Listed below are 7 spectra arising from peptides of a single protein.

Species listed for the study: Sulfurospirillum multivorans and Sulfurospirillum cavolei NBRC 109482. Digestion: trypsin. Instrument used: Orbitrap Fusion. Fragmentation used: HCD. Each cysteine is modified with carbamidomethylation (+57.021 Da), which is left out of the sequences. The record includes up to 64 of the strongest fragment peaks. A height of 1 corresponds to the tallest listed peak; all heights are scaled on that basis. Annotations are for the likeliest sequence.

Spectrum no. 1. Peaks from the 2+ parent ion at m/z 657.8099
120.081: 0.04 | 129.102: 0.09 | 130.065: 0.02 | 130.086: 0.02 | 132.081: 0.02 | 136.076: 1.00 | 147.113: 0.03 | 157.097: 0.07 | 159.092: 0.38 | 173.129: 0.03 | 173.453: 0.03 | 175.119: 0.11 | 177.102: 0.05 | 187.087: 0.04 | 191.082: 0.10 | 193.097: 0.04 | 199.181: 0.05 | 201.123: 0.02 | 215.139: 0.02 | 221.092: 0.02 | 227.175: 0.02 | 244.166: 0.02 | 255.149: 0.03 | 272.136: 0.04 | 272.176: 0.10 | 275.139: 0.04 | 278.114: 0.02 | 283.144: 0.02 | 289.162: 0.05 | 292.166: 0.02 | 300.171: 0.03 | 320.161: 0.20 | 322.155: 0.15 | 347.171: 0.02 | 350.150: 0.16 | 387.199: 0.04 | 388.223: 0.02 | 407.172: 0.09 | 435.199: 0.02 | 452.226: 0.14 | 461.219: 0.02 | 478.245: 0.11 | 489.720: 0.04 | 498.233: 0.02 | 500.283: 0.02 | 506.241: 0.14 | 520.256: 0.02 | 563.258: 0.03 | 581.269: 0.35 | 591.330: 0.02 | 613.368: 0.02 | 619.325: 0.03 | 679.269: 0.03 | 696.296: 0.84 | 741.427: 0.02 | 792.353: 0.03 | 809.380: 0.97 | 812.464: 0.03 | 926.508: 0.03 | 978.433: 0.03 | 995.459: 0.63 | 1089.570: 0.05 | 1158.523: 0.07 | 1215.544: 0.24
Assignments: 175.119: y1; 289.162: y2; 452.226: y3; 581.269: y4; 696.296: y5; 809.380: y6; 995.459: y7; 498.233: y7(2+); 1158.523: y8; 1215.544: y9; 157.097: b2; 320.161: b3; 506.241: b4; 619.325: b5; 272.136: y2-NH3; 435.199: y3-NH3; 563.258: y4-H2O; 679.269: y5-NH3; 792.353: y6-NH3; 978.433: y7-NH3; 489.720: y7-NH3(2+); 129.102: a2; 292.166: a3; 478.245: a4; 591.330: a5; 193.097: internal GY-CO; 221.092: internal GY; 272.176: internal WI-CO; 278.114: internal YN; 300.171: internal WI; 322.155: internal YW-CO; 350.150: internal YW; 407.172: internal GYW; 520.256: internal GYWI; 136.076: Y immonium; 159.092: W immonium
Best hit: VGYWIDEYNR
Reliability: confident
Other possibilities: none found
Another precursor seems to contribute: LIYNAQIIPDR (2+), giving 227.175: b2; 387.199: y3; 500.283: y4; 613.368: y5; 741.427: y6; 812.464: y7; 926.508: y8; 1089.570: y9

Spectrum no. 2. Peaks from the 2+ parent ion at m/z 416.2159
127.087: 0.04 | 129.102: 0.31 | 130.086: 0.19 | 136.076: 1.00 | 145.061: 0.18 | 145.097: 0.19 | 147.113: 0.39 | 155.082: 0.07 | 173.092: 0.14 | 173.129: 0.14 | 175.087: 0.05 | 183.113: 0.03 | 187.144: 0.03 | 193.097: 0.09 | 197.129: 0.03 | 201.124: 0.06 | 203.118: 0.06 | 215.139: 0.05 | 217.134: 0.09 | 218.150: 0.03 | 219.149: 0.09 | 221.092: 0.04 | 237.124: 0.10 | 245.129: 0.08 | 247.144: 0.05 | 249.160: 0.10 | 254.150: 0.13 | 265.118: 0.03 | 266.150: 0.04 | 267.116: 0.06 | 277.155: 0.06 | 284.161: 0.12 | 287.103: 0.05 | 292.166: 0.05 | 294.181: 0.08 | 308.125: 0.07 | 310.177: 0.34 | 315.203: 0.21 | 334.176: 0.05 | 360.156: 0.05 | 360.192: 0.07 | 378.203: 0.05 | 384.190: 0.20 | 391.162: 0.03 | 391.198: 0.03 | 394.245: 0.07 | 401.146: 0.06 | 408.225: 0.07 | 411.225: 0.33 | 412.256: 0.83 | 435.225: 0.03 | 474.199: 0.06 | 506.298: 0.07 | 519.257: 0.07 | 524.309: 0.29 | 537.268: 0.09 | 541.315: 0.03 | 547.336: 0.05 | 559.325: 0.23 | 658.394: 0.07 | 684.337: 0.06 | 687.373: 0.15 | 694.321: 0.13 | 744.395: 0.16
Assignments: 147.113: y1; 310.177: y2; 411.225: y3; 524.309: y4; 687.373: y5; 744.395: y6; 145.061: b2; 308.125: b3; 129.102: y1-H2O; 130.086: y1-NH3; 292.166: y2-H2O; 506.298: y4-H2O; 334.176: internal GYL; 360.192: internal YLT-H2O; 378.203: internal YLT; 435.225: internal GYLT; 136.076: Y immonium
Best hit: SGYLTYK
Reliability: confident
Other possibilities: none found
Another precursor seems to contribute: ATVFPPAK (2+), giving 173.092: b2; 218.150: y2; 315.203: y3; 412.256: y4; 559.325: y5; 658.394: y6

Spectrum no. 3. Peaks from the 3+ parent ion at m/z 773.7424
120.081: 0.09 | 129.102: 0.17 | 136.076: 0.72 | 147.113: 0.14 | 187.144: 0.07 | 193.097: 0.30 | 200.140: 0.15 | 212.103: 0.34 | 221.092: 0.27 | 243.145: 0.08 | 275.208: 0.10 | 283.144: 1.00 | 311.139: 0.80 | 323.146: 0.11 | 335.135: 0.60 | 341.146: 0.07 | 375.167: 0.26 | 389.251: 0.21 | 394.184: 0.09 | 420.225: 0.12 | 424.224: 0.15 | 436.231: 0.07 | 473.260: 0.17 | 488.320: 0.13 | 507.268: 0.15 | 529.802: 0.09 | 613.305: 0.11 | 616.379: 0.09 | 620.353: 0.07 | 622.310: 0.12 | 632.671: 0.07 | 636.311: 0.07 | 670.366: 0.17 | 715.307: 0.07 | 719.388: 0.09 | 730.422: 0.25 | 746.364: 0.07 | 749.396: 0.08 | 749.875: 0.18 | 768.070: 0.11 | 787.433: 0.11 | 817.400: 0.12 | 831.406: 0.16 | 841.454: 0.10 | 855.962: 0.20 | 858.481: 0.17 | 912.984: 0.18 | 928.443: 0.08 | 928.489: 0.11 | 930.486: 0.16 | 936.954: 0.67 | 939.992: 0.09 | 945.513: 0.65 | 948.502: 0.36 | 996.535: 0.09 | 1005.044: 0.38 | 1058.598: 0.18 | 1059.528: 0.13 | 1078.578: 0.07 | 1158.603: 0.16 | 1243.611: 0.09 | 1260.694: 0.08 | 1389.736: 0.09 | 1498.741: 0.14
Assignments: 147.113: y1; 275.208: y2; 389.251: y3; 488.320: y4; 616.379: y5; 730.422: y6; 858.481: y7; 945.513: y8; 473.260: y8(2+); 1058.598: y9; 529.802: y9(2+); 1260.694: y11; 1389.736: y12; 787.433: y14(2+); 855.962: y15(2+); 912.984: y16(2+); 948.502: y17(2+); 632.671: y17(3+); 1005.044: y18(2+); 670.366: y18(3+); 1078.578: y19(2+); 719.388: y19(3+); 311.139: b2; 424.224: b3; 746.364: b6; 817.400: b7; 930.486: b8; 1059.528: b9; 129.102: y1-H2O; 841.454: y7-NH3; 928.489: y8-NH3; 939.992: y17-NH3(2+); 996.535: y18-NH3(2+); 1243.611: b11-H2O; 622.310: b11-H2O(2+); 283.144: a2; 768.070: parent-NH3(3+); 243.145: internal NK; 323.146: internal ANH; 394.184: internal ANHA; 436.231: internal IANH; 120.081: F immonium; 136.076: Y immonium
Best hit: YFIANHAIETTLSQNQVNKK
Reliability: confident
Other possibilities: none found

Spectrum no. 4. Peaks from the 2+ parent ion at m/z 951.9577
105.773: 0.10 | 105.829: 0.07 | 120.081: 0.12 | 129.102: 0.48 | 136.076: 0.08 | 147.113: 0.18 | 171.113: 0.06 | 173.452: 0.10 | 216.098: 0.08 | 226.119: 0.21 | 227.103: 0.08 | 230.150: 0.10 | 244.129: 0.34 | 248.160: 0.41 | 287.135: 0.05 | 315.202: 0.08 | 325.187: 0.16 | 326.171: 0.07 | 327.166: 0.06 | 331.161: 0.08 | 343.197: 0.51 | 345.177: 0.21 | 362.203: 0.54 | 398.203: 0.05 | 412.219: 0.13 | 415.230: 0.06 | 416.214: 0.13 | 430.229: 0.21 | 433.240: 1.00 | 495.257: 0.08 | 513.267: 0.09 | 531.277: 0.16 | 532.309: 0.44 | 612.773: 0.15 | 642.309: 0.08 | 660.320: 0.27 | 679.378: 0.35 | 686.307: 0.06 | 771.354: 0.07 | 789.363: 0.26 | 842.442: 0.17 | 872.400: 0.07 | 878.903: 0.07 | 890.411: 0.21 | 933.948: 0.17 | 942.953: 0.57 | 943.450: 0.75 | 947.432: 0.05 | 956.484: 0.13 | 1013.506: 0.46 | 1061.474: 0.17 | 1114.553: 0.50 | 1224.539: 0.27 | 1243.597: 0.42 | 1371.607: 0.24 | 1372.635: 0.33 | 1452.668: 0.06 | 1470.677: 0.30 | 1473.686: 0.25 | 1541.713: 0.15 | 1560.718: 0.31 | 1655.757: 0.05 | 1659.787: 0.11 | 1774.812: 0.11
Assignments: 147.113: y1; 248.160: y2; 362.203: y3; 433.240: y4; 532.309: y5; 679.378: y6; 842.442: y7; 956.484: y8; 1013.506: y9; 1114.553: y10; 1243.597: y11; 1372.635: y12; 1473.686: y13; 1560.718: y14; 1659.787: y15; 1774.812: y16; 244.129: b2; 343.197: b3; 430.229: b4; 531.277: b5; 660.320: b6; 789.363: b7; 890.411: b8; 947.432: b9; 1061.474: b10; 1224.539: b11; 612.773: b11(2+); 1371.607: b12; 686.307: b12(2+); 1470.677: b13; 1541.713: b14; 771.354: b14(2+); 1655.757: b15; 878.903: b16(2+); 129.102: y1-H2O; 230.150: y2-H2O; 345.177: y3-NH3; 415.230: y4-H2O; 416.214: y4-NH3; 226.119: b2-H2O; 227.103: b2-NH3; 325.187: b3-H2O; 326.171: b3-NH3; 412.219: b4-H2O; 513.267: b5-H2O; 642.309: b6-H2O; 872.400: b8-H2O; 1452.668: b13-H2O; 315.202: a3; 942.953: parent-H2O(2+); 943.450: parent-NH3(2+); 171.113: internal VA; 216.098: internal NT; 287.135: internal ANT; 120.081: F immonium; 136.076: Y immonium
Best hit: KDVSTEETGNYFVANTK
Reliability: confident
Other possibilities: none found

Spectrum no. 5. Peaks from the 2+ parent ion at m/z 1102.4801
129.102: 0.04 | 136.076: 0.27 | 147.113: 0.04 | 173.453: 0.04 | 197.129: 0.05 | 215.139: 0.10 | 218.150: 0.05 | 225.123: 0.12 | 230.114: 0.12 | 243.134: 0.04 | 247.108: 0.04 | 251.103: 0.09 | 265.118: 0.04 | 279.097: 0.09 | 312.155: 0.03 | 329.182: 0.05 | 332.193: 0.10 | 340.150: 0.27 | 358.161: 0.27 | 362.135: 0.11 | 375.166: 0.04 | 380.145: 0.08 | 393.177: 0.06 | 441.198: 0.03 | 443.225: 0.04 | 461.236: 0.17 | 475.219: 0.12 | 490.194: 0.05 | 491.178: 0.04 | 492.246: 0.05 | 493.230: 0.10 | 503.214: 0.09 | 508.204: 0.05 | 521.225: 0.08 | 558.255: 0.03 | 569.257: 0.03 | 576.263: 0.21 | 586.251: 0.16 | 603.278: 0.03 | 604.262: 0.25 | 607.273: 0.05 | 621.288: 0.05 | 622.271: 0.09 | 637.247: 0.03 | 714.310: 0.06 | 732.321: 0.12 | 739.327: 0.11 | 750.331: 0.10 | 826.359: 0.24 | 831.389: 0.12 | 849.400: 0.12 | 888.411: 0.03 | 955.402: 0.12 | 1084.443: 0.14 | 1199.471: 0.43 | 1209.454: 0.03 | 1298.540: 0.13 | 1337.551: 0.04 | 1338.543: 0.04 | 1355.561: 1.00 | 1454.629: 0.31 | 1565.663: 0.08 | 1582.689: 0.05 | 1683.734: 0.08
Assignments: 147.113: y1; 218.150: y2; 332.193: y3; 461.236: y4; 576.263: y5; 739.327: y6; 826.359: y7; 955.402: y8; 1084.443: y9; 1199.471: y10; 1298.540: y11; 1355.561: y12; 1454.629: y13; 1582.689: y14; 1683.734: y15; 243.134: b2; 358.161: b3; 521.225: b4; 622.271: b5; 750.331: b6; 849.400: b7; 129.102: y1-H2O; 443.225: y4-H2O; 558.255: y5-H2O; 1337.551: y12-H2O; 1338.543: y12-NH3; 1565.663: y14-NH3; 225.123: b2-H2O; 340.150: b3-H2O; 503.214: b4-H2O; 604.262: b5-H2O; 732.321: b6-H2O; 831.389: b7-H2O; 888.411: b8-H2O; 215.139: a2; 493.230: a4; 230.114: internal TQ; 247.108: internal YT-H2O; 251.103: internal SY; 265.118: internal YT; 279.097: internal DY; 329.182: internal TQV; 362.135: internal DYT-H2O; 375.166: internal YTQ-H2O; 380.145: internal DYT; 393.177: internal YTQ; 492.246: internal YTQV; 508.204: internal DYTQ; 136.076: Y immonium
Best hit: ELDYTQVGVDEESYDENAK
Reliability: confident
Other possibilities: none found

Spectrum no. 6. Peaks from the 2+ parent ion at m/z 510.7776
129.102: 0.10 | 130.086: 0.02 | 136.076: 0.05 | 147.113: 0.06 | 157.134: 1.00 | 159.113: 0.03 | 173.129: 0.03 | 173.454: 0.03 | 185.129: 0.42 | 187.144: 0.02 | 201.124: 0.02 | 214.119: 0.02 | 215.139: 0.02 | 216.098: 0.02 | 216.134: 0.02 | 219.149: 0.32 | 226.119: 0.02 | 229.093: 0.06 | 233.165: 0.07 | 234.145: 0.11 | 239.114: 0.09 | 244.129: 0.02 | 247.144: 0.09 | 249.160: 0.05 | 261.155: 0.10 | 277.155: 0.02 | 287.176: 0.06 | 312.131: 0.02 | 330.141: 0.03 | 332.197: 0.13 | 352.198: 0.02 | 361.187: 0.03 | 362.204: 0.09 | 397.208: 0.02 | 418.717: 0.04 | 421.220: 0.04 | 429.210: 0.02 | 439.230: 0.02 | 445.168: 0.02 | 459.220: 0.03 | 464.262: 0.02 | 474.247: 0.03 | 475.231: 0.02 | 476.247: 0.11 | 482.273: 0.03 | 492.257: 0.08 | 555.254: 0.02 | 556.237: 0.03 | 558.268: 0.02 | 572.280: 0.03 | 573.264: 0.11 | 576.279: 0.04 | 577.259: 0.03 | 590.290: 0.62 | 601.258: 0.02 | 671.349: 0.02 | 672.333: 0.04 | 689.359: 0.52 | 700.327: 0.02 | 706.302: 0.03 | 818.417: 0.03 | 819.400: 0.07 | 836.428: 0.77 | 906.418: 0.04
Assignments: 147.113: y1; 261.155: y2; 362.204: y3; 476.247: y4; 590.290: y5; 689.359: y6; 836.428: y7; 418.717: y7(2+); 185.129: b2; 332.197: b3; 129.102: y1-H2O; 130.086: y1-NH3; 244.129: y2-NH3; 459.220: y4-NH3; 572.280: y5-H2O; 573.264: y5-NH3; 671.349: y6-H2O; 672.333: y6-NH3; 818.417: y7-H2O; 819.400: y7-NH3; 157.134: a2; 214.119: internal VN; 216.098: internal NT; 219.149: internal FV-CO; 229.093: internal NN; 247.144: internal FV; 312.131: internal NNT-H2O; 330.141: internal NNT; 361.187: internal FVN; 429.210: internal VNNT; 475.231: internal FVNN
Best hit: ALFVNNTNK
Reliability: confident
Other possibilities: none found

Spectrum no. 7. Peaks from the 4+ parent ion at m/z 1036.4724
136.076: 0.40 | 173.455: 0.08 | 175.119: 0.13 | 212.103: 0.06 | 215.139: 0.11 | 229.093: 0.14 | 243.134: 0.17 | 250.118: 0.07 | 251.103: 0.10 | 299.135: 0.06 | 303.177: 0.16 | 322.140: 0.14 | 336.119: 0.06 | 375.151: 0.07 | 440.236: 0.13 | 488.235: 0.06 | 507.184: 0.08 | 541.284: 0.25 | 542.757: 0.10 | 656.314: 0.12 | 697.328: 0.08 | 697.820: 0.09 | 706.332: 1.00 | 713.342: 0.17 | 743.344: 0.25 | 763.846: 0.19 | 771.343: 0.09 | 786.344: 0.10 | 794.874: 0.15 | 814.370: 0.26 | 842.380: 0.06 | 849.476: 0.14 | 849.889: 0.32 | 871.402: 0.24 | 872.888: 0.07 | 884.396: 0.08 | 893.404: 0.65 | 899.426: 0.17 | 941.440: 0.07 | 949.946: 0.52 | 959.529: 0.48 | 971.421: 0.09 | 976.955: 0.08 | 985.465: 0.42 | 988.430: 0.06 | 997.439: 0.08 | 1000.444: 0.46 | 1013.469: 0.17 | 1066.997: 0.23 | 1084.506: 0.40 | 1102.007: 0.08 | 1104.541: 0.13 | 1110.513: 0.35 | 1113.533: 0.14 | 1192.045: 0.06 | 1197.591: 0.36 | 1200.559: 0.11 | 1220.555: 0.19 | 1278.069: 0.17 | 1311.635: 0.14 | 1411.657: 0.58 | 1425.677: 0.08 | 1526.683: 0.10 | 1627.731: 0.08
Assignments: 175.119: y1; 303.177: y2; 440.236: y3; 541.284: y4; 656.314: y5; 743.344: y6; 871.402: y7; 1000.444: y8; 1113.533: y9; 1200.559: y10; 1411.657: y12; 706.332: y12(2+); 1526.683: y13; 763.846: y13(2+); 1627.731: y14; 814.370: y14(2+); 849.889: y15(2+); 893.404: y16(2+); 949.946: y17(2+); 985.465: y18(2+); 1066.997: y19(2+); 1110.513: y20(2+); 1192.045: y21(2+); 1220.555: y22(2+); 1278.069: y23(2+); 243.134: b2; 786.344: b7; 899.426: b8; 1013.469: b9; 1084.506: b10; 542.757: b10(2+); 1197.591: b11; 1311.635: b12; 1425.677: b13; 713.342: b13(2+); 794.874: b14(2+); 697.328: y12-H2O(2+); 697.820: y12-NH3(2+); 884.396: y16-H2O(2+); 941.440: y17-NH3(2+); 976.955: y18-NH3(2+); 1102.007: y20-NH3(2+); 997.439: b18-NH3(2+); 215.139: a2; 212.103: internal PN; 229.093: internal NN; 251.103: internal YS; 299.135: internal PNS; 322.140: internal SYA; 336.119: internal YDG; 375.151: internal SATD; 507.184: internal NNYD; 136.076: Y immonium
Best hit: IEAGYHDINALNNYDGYSYALSATDPNSIEQSDTHQR
Reliability: confident
Other possibilities: none found

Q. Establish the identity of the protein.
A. Outer membrane receptor (SMUL_2085, A0AA86AM44, Sulfurospirillum multivorans).

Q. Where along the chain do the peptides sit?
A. VGYWIDEYNR (273-282), IEAGYHDINALNNYDGYSYALSATDPNSIEQSDTHQR (283-319), SGYLTYK (320-326), YFIANHAIETTLSQNQVNKK (327-346), ELDYTQVGVDEESYDENAK (388-406), ALFVNNTNK (407-415), KDVSTEETGNYFVANTK (595-611).

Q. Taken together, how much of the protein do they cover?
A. Of the 655 residues in the protein, the peptides cover 119, or 18%.